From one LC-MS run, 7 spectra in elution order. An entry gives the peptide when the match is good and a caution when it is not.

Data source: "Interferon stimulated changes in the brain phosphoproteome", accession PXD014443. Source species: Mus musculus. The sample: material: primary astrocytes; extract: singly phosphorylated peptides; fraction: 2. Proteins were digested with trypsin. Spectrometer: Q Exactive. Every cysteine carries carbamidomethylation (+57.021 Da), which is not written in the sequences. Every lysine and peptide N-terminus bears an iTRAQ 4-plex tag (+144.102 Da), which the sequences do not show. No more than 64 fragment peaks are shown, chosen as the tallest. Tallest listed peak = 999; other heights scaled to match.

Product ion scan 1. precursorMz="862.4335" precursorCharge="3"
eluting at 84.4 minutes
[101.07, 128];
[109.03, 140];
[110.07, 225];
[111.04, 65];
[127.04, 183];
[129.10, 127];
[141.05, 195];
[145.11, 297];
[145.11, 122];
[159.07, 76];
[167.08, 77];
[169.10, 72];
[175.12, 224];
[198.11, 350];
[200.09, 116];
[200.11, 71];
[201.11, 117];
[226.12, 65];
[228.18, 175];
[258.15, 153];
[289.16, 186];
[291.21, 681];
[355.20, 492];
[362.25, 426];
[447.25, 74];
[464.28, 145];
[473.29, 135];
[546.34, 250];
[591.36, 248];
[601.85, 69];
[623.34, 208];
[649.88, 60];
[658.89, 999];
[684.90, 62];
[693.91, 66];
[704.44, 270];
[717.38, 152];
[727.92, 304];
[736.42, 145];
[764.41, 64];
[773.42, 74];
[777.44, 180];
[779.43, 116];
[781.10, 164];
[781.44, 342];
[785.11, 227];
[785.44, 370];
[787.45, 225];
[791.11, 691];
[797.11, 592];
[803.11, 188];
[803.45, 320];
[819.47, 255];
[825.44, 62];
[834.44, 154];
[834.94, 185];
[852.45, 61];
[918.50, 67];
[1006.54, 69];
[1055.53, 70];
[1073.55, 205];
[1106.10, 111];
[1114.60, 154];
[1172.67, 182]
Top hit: RYPSS(ph)ISSS(ph)PQKDLTQAK
Confidence in the match: long shot, 30%
Alternative assignments: RYPS(ph)SISSS(ph)PQKDLTQAK (long shot, 20%); RYPSSIS(ph)SS(ph)PQKDLTQAK (long shot, 10%); RYPSS(ph)IS(ph)SSPQKDLTQAK (long shot, 10%)
The fragments leave the site open.
Assigned peaks under the best match: {"101.07": "imm Q", "145.11": "whole tag", "291.21": "y1", "362.25": "y2", "447.25": "b2-NH3", "464.28": "b2", "473.29": "y3-NH3", "546.34": "y7^2+", "591.36": "y4", "601.85": "y8-NH3^2+", "649.88": "y9-H2O^2+", "658.89": "y9^2+", "704.44": "y5", "717.38": "b5-H3PO4", "819.47": "y6"}

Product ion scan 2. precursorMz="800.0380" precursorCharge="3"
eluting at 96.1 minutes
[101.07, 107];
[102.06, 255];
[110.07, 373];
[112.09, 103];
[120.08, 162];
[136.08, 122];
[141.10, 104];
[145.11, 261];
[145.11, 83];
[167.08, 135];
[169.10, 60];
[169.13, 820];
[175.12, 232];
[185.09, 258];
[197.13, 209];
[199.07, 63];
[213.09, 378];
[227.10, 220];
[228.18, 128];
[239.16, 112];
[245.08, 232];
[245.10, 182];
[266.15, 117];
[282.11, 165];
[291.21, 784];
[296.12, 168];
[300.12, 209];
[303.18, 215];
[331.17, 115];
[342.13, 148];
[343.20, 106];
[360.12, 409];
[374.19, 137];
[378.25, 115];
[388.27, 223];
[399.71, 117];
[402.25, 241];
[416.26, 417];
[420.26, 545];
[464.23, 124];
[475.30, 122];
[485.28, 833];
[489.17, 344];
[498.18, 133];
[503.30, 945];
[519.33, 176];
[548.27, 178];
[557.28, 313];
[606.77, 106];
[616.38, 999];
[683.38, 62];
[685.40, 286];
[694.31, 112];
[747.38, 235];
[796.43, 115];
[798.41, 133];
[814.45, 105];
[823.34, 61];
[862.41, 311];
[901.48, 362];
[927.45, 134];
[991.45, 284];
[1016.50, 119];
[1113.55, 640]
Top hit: ASLSPM(ox)DEPVPDSES(ph)PVEK
Confidence in the match: near certain, 99%
Alternative assignments: none close
Modifications: oxidation on M6 and phosphorylation on S15
Backbone bonds with an ion: 10 of 18
Protein match: Microtubule-associated protein 1B (Map1b, P14873)
Order not fixed by the main ion series: A1-S2, P5-M6, P9-S15
Assigned peaks: {"102.06": "imm E", "145.11": "whole tag", "167.08": "SP-H2O internal", "169.13": "PV-CO internal", "185.09": "SP internal", "197.13": "PV internal", "213.09": "PD internal", "227.10": "EP internal", "245.08": "DE internal", "245.10": "PM(ox) internal", "282.11": "PDS-H2O internal", "291.21": "y1", "300.12": "PDS internal", "303.18": "b2", "342.13": "DEP internal", "343.20": "y5-H3PO4^2+", "360.12": "PM(ox)D internal", "388.27": "a3", "402.25": "y2-H2O", "416.26": "b3", "420.26": "y2", "475.30": "a4", "485.28": "b4-H2O", "489.17": "PM(ox)DE internal", "503.30": "b4", "519.33": "y3", "557.28": "y9-H3PO4^2+", "616.38": "y4", "683.38": "b6-CH4SO", "685.40": "y5-H3PO4", "747.38": "b6", "798.41": "b7-CH4SO", "814.45": "y6-H3PO4", "862.41": "b7", "901.48": "y7-H3PO4", "927.45": "b8-CH4SO", "991.45": "b8", "1016.50": "y8-H3PO4", "1113.55": "y9-H3PO4"}

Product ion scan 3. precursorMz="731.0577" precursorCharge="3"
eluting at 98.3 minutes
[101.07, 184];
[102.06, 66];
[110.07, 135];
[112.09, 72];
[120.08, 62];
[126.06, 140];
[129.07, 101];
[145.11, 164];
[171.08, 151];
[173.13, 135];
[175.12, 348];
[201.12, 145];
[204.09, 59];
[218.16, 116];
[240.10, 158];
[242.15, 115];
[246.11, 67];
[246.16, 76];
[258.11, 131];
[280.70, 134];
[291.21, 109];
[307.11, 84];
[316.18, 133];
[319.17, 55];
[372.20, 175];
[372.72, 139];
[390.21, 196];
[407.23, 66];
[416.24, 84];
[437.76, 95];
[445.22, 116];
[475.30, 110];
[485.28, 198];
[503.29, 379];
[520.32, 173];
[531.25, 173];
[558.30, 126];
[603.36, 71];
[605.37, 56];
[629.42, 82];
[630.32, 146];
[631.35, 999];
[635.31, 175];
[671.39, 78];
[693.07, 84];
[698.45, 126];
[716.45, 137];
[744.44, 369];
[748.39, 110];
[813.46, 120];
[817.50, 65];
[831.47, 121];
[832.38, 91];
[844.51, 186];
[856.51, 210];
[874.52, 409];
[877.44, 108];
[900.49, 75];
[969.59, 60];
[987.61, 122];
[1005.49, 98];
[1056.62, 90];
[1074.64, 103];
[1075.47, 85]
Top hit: TGSLQLSSTSIGTSS(ph)LKR
Confidence in the match: very likely, 90%
Alternative assignments: TGSLQLSSTSIGTS(ph)SLKR (long shot, 5%)
The fragments leave the site open.
Modifications: phosphorylation on S15
Backbone bonds with an ion: 8 of 17
Protein match: Cordon-bleu protein-like 1 (Cobll1, Q3UMF0)
Order not fixed by the main ion series: G2-S3, S8-S15, L16-K17
Assigned peaks under the best match: {"101.07": "imm Q", "112.09": "imm R-NH3", "145.11": "whole tag", "173.13": "SL-CO internal", "175.12": "y1", "201.12": "SL internal", "218.16": "a1", "242.15": "LQ internal", "246.11": "GTS internal", "246.16": "b1", "280.70": "y3^2+", "372.20": "b3-H2O", "390.21": "b3", "437.76": "y7-H3PO4^2+", "475.30": "a4", "485.28": "b4-H2O", "503.29": "b4", "603.36": "a5", "629.42": "y4-H3PO4", "631.35": "b5", "716.45": "y5-H3PO4", "744.44": "b6", "813.46": "b7-H2O", "817.50": "y6-H3PO4", "831.47": "b7", "874.52": "y7-H3PO4", "900.49": "b8-H2O", "987.61": "y8-H3PO4", "1074.64": "y9-H3PO4"}

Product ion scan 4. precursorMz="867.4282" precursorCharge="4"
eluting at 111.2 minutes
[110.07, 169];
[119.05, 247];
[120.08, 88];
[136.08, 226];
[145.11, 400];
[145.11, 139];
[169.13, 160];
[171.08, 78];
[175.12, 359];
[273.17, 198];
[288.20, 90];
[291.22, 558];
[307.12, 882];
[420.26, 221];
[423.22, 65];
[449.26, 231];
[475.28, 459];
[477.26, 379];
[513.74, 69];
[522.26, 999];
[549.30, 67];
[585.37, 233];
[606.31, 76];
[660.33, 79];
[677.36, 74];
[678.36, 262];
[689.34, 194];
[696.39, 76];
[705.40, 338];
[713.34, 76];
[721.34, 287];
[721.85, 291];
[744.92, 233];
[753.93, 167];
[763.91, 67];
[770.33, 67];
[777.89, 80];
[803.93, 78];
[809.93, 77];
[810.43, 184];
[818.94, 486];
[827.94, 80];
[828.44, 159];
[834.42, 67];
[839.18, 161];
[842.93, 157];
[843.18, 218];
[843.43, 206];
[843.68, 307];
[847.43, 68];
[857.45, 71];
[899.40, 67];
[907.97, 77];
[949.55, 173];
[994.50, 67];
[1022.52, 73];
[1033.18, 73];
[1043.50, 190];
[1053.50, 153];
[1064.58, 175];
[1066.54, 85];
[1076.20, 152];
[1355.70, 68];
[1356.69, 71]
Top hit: QGFPDRES(ph)PVSDLTSTGLYQDKQEEK
Confidence in the match: near certain, 99%
Alternative assignments: none close
Modifications: phosphorylation on S8
Backbone bonds with an ion: 14 of 25
Protein match: Microtubule-associated protein 1B (Map1b, P14873)
Order not fixed by the main ion series: G2-F3, P4-D5, E7-D12, S15-L18, Y19-Q20
Assigned peaks: {"120.08": "imm F", "136.08": "imm Y", "145.11": "whole tag", "273.17": "b1", "291.22": "y1", "420.26": "y2", "423.22": "b6^2+", "449.26": "a3", "475.28": "y5^2+", "477.26": "b3", "522.26": "b8-H3PO4^2+", "549.30": "y3", "660.33": "y4-NH3", "677.36": "y4", "678.36": "y8^2+", "689.34": "b5", "721.34": "b12-H3PO4^2+", "721.85": "b12-H3PO4^2+ isotope", "770.33": "b12^2+", "777.89": "b13-H3PO4^2+", "842.93": "p-H3PO4^4+", "843.18": "p-H3PO4^4+ isotope", "843.43": "p-H3PO4^4+ 2nd isotope", "843.68": "p-H3PO4^4+ 3rd isotope", "857.45": "y12^2+", "907.97": "y13^2+", "949.55": "y5", "1043.50": "b8-H3PO4", "1064.58": "y6", "1355.70": "y8", "1356.69": "y8 isotope"}

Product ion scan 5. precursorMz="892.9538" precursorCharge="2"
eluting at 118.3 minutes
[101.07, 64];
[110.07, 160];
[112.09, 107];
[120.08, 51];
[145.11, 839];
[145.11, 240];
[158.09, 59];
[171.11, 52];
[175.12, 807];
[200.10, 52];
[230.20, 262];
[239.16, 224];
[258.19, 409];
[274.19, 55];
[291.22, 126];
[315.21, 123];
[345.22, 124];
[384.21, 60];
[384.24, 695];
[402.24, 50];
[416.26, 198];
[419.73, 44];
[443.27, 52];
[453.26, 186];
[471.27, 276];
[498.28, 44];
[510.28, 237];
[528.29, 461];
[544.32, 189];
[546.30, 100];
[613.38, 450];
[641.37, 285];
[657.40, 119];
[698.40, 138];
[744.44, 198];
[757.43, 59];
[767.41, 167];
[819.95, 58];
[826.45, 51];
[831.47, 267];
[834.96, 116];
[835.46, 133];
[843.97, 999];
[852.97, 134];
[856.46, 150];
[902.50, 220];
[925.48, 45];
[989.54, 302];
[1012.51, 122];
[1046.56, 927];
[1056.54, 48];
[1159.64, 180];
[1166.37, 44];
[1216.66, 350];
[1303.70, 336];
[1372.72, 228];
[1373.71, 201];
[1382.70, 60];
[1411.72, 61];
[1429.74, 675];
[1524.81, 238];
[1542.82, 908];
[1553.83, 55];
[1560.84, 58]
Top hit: LGS(ph)SGLGSASSIQAAVR
Confidence in the match: likely, 80%
Alternative assignments: LGSS(ph)GLGSASSIQAAVR (long shot, 20%)
The fragments leave the site open.
Protein match: E3 ubiquitin-protein ligase HUWE1 (Huwe1, Q7TMY8)
Assigned peaks under the best match: {"101.07": "imm Q", "112.09": "imm R-NH3", "145.11": "whole tag", "158.09": "y1-NH3", "171.11": "GL internal", "175.12": "y1", "200.10": "QA internal", "230.20": "a1", "258.19": "b1", "274.19": "y2", "315.21": "b2", "345.22": "y3", "384.24": "b3-H3PO4", "416.26": "y4", "471.27": "b4-H3PO4", "528.29": "b5-H3PO4", "544.32": "y5", "641.37": "b6-H3PO4", "657.40": "y6", "698.40": "b7-H3PO4", "744.44": "y7", "831.47": "y8", "843.97": "p-H3PO4^2+", "856.46": "b9-H3PO4", "902.50": "y9", "989.54": "y10", "1046.56": "y11", "1159.64": "y12", "1216.66": "y13", "1303.70": "y14", "1372.72": "y15-H3PO4", "1429.74": "y16-H3PO4"}

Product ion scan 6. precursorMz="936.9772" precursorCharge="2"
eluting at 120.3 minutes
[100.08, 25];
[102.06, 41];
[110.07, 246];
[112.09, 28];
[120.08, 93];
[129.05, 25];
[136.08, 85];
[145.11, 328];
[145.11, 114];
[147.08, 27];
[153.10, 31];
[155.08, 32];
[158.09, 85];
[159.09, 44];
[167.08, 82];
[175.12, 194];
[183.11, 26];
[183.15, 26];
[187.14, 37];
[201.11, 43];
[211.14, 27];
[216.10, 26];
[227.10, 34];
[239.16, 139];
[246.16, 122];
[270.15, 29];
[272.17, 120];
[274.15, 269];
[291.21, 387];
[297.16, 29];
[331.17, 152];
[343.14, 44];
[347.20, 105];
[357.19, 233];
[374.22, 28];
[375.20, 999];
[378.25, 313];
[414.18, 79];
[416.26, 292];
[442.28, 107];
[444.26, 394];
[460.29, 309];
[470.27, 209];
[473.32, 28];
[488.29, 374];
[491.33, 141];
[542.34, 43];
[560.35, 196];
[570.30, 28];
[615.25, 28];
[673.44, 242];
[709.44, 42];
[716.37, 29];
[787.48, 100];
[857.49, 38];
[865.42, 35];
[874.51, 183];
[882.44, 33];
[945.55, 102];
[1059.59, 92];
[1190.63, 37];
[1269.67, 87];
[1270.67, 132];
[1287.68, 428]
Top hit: ETIPMNASNLS(ph)LSK
Confidence in the match: near certain, 99%
Alternative assignments: none close
Modifications: phosphorylation on S11
Backbone bonds with an ion: 7 of 13
Protein match: Tumor necrosis factor receptor superfamily member 6 (Fas, P25446)
Order not fixed by the main ion series: P4-M5, N6-S11
Assigned peaks: {"102.06": "imm E", "145.11": "whole tag", "183.15": "IP-CO internal", "211.14": "IP internal", "246.16": "a1", "274.15": "b1", "291.21": "y1", "343.14": "PMN internal", "347.20": "a2", "357.19": "b2-H2O", "375.20": "b2", "378.25": "y2", "414.18": "PMNA internal", "460.29": "a3", "470.27": "b3-H2O", "473.32": "y3-H2O", "488.29": "b3", "491.33": "y3", "560.35": "y4-H3PO4", "615.25": "PMNASN internal", "673.44": "y5-H3PO4", "716.37": "b5", "787.48": "y6-H3PO4", "874.51": "y7-H3PO4", "945.55": "y8-H3PO4", "1059.59": "y9-H3PO4", "1190.63": "y10-H3PO4", "1287.68": "y11-H3PO4"}

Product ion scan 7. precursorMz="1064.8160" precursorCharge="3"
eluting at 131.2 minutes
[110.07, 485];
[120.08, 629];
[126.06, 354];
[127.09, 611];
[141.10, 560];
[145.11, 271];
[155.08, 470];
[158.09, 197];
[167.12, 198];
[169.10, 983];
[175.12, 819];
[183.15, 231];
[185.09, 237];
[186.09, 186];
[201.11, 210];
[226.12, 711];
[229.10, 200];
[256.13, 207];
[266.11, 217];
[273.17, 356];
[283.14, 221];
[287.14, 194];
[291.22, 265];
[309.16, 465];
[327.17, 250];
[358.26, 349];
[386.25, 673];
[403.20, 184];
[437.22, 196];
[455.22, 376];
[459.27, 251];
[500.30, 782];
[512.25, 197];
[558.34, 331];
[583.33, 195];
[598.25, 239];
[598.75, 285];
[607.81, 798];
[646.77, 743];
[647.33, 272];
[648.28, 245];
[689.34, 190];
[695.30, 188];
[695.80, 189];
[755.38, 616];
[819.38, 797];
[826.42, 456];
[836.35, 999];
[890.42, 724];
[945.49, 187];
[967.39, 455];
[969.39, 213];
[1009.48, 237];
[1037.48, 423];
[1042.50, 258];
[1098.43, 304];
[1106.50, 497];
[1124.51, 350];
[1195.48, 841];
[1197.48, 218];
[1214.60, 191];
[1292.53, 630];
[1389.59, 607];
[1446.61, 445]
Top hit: GAINM(ox)GDAFSPAPAGTQGPPPMMGMNMNNR
Confidence in the match: near certain, 99%
Alternative assignments: none close
Modifications: oxidation on M5
Backbone bonds with an ion: 18 of 29
Protein match: Paraspeckle component 1 (Pspc1, Q8R326)
Order not fixed by the main ion series: G1-A2, G6-D7, P11-Q17, G24-M25, N26-M27
Assigned peaks: {"120.08": "imm F", "127.09": "GP-CO internal", "141.10": "PA-CO internal", "145.11": "whole tag", "155.08": "GP internal", "158.09": "y1-NH3", "169.10": "PA internal", "175.12": "y1", "185.09": "SP internal", "186.09": "QG internal", "201.11": "PM-CO internal", "226.12": "PAG internal", "229.10": "PM internal", "256.13": "SPA internal", "273.17": "b2", "283.14": "QGP internal", "287.14": "GTQ internal", "327.17": "PAGT internal", "358.26": "a3", "386.25": "b3", "403.20": "y3", "455.22": "PAGTQ internal", "500.30": "b4", "512.25": "PAGTQG internal", "583.33": "b5-CH4SO", "598.25": "y10^2+", "598.75": "y10^2+ isotope", "646.77": "y11^2+", "647.33": "b5", "648.28": "y5", "695.30": "y12^2+", "695.80": "y12^2+ isotope", "755.38": "b7-CH4SO", "819.38": "b7", "826.42": "b8-CH4SO", "836.35": "y7", "890.42": "b8", "967.39": "y8", "1009.48": "a9", "1037.48": "b9", "1098.43": "y9", "1106.50": "b10-H2O", "1124.51": "b10", "1195.48": "y10", "1292.53": "y11", "1389.59": "y12", "1446.61": "y13"}